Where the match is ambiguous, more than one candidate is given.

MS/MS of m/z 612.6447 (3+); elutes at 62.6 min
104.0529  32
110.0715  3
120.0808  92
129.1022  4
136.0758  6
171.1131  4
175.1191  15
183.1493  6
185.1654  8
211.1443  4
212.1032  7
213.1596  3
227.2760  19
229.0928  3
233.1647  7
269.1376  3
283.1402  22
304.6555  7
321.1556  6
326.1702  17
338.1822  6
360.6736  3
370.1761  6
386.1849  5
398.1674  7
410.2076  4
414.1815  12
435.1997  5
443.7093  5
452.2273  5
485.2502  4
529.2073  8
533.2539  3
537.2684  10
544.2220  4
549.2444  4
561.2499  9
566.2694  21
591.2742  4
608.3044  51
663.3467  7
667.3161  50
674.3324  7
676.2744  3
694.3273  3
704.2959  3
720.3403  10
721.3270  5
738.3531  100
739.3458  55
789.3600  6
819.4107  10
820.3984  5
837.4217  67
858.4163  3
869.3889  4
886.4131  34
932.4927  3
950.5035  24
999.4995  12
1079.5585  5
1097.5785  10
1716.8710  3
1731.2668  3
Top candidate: PIDPNAMFLVATNNYR, 99%
Modifications: none | Molecular formula: C82H126N22O24S | Precursor mass error: +4.7 ppm | Explained intensity: 87% | Cleavages seen: 13 of 15 | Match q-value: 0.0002 | Measured neutral mass: 1834.912 Da | Residues the ladder does not order: P1-I2, P4-N5
Labelled peaks:
175.1191 → y1
338.1822 → y2
452.2273 → y3
566.2694 → y4
667.3161 → y5
738.3531 → y6
837.4217 → y7
950.5035 → y8
1097.5785 → y9
211.1443 → b2
326.1702 → b3
537.2684 → b5
608.3044 → b6
739.3458 → b7
886.4131 → b8
999.4995 → b9
321.1556 → y2-17
435.1997 → y3-17
549.2444 → y4-17
720.3403 → y6-18
360.6736 → y6-18^2
819.4107 → y7-18
820.3984 → y7-17
410.2076 → y7-18^2
932.4927 → y8-18
1079.5585 → y9-18
591.2742 → b6-17
869.3889 → b8-17
183.1493 → a2
858.4163 → a8
171.1131 → VA internal
185.1654 → LV-28 internal
212.1032 → PN internal
213.1596 → LV internal
229.0928 → NN internal
283.1402 → PNA internal
398.1674 → DPNA internal
414.1815 → PNAM internal
561.2499 → PNAMF internal
674.3324 → PNAMFL internal
104.0529 → immonium M
120.0808 → immonium F
136.0758 → immonium Y

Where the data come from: Proteins were subjected to digestion with trypsin. The technique used to fragment the peptides was HCD.